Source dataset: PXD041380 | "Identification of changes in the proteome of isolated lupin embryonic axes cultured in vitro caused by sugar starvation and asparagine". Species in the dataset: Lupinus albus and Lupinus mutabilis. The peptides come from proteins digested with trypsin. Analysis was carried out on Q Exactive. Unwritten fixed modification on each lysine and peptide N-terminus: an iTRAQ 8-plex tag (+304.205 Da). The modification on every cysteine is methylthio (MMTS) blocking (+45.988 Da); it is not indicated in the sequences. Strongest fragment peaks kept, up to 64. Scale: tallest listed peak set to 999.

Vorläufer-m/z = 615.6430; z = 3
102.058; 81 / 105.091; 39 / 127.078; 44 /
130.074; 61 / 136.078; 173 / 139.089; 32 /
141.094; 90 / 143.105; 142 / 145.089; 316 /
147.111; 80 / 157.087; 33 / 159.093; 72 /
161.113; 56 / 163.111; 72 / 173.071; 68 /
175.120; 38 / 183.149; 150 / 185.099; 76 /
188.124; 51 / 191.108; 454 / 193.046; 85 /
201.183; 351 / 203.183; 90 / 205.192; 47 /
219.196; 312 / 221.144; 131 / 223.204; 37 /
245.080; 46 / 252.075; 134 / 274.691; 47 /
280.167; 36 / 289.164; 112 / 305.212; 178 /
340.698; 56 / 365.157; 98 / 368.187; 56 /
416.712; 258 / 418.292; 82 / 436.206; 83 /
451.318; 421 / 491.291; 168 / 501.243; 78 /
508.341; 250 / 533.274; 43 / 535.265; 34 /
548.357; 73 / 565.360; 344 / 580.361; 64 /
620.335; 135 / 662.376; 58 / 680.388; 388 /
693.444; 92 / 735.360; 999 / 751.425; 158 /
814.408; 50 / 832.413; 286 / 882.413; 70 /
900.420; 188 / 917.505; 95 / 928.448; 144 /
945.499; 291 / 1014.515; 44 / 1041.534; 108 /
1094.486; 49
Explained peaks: 451.32 = y1, 508.34 = y2, 565.36 = y3, 680.39 = y4, 340.70 = y4++, 751.43 = y5, 900.42 = y6, 491.29 = b1, 620.34 = b2, 735.36 = b3, 832.41 = b4, 945.50 = b5, 1094.49 = b6, 662.38 = y4-H2O, 814.41 = b4-H2O, 917.51 = a5, 159.09 = imm W, 305.21 = cleaved tag
Peptide: WEDPICAN[+0.9840]GGK
Estimated confidence: firm, 99%
Mods: deamidation on N8 | Chemical formula: C66[13C]14H125N19[15N]2O24S2 | Calculated mass: 1843.9058 Da | Error: +0.7 ppm | Matched intensity: 47% | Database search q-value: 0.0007 | Observed mass: 1843.907 Da